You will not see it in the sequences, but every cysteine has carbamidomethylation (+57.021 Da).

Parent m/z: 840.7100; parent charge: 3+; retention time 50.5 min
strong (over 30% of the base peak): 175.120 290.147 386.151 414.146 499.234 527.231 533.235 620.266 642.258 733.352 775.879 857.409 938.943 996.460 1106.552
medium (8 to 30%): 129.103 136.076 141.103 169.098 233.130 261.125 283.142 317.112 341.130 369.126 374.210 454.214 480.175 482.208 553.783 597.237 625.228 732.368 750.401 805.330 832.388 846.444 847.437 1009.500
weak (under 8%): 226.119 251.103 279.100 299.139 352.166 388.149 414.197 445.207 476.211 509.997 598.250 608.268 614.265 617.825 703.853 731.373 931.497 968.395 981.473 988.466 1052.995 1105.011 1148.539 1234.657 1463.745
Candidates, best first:
* [Acetyl]-VNCIDYYSGGDKPYLISGADDR 0.90
PTMs: acetylation on the N-terminus
Calculated mass: 2519.1275 Da
Backbone bonds with an ion: 17 of 21
From protein: Coatomer subunit beta' (COPB2, P35606)
Location: 188-209
Protein's organism: Homo sapiens
Precursor neutral mass: 2519.108 Da
Residues the ladder does not order: V1-C3, G10-D11, A19-D20
Fragment ions: {"136.076": "imm Y", "175.120": "y1", "233.130": "int PY-CO", "251.103": "int YS", "261.125": "int PY", "279.100": "int DY", "290.147": "y2", "317.112": "int SGGD", "374.210": "int PYL", "388.149": "y3-NH3", "476.211": "y4", "533.235": "y5", "553.783": "y10++", "617.825": "y11++", "620.266": "y6", "703.853": "y13++", "732.368": "y14++", "733.352": "y7", "775.879": "y15++", "846.444": "y8", "857.409": "y16++", "938.943": "y17++", "996.460": "y18++", "1009.500": "y9", "1052.995": "y19++", "1106.552": "y10", "1234.657": "y11"}

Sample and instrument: The sample derives from Homo sapiens. Fragmented by HCD.